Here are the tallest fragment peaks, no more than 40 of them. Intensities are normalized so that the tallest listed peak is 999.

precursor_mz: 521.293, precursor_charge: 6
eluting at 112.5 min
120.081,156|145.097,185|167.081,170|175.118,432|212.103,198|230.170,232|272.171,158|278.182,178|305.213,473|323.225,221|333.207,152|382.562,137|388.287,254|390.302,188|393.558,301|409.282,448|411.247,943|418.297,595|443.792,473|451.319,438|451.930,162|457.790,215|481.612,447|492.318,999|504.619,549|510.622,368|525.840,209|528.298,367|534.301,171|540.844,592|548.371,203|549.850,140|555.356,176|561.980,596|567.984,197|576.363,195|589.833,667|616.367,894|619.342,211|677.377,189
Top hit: [TMTpro]-IHEK[TMTpro]DPNSATATAPPS[Phospho]PLK[TMTpro]R
ID confidence: secure
Runners-up: none
PTMs: a TMTpro tag on the N-terminus, a TMTpro tag on K4, phosphorylation on S16 and a TMTpro tag on K19; Molecular formula: C116[13C]21H228N31[15N]6O42P; Calculated monoisotopic mass: 3121.7107 Da; Bonds covered: 10 of 19; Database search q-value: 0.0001; Neutral mass: 3121.714 Da
Peak labels:
120.081,156 [?]|145.097,185 [?]|167.081,170 [?]|175.118,432 [y1]|212.103,198 [int(PN)]|230.170,232 [?]|272.171,158 [?]|278.182,178 [b2^2]|305.213,473 [tag ion]|323.225,221 [?]|333.207,152 [?]|382.562,137 [?]|388.287,254 [?]|390.302,188 [a1]|393.558,301 [y7^3]|409.282,448 [y4^2]|411.247,943 [b5^3]|418.297,595 [b1]|443.792,473 [y5-98^2]|451.319,438 [?]|451.930,162 [?]|457.790,215 [?]|481.612,447 [b7^3]|492.318,999 [y6-98^2]|504.619,549 [?]|510.622,368 [b8^3]|525.840,209 [?]|528.298,367 [?]|534.301,171 [b9^3]|540.844,592 [y7-98^2]|548.371,203 [?]|549.850,140 [b4-18^2]|555.356,176 [b2]|561.980,596 [?]|567.984,197 [b10^3]|576.363,195 [y8-98^2]|589.833,667 [y7^2]|616.367,894 [b5^2]|619.342,211 [?]|677.377,189 [int(EK[TMTpro]D)]

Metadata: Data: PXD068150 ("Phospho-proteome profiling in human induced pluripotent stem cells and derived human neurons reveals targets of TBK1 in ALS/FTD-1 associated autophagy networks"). The sample was taken from Homo sapiens. Conditions of this sample: method: TMTpro 18-plex, Orbitrap HCD MS2. Digestion: trypsin. Note that fragmentation was by HCD.